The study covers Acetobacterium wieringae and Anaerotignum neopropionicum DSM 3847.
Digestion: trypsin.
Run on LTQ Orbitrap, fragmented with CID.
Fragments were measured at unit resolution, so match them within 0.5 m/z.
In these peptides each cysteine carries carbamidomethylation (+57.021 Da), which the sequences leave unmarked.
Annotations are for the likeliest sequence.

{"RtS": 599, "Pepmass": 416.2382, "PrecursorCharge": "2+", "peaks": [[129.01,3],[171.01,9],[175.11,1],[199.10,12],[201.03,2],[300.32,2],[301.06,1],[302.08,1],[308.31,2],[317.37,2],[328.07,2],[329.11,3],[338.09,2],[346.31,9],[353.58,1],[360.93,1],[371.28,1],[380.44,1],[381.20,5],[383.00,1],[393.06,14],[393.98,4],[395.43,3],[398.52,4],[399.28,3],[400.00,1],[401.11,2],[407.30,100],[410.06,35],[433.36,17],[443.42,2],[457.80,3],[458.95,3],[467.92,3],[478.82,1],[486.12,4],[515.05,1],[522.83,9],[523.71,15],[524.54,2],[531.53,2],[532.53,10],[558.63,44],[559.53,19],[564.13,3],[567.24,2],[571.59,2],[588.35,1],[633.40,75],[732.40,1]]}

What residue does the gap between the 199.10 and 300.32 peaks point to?
Here the gap is 101.22, a match for threonine (T) with its residue mass of 101.05.

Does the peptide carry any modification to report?
None to report.

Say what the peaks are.
a2 (171.01) | b2 (199.10) | b3 (300.32) | y6^2 (317.37) | y3 (346.31) | b4-H2O (381.20) | precursor-H2O^2 (407.30) | y4 (433.36) | y5 (532.53) | y6 (633.40)

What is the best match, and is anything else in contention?
VVTVSGNR
Confidence in the match: almost certain, 99%

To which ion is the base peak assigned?
The peak at m/z 407.30 is precursor-H2O^2: the whole peptide after loss of water.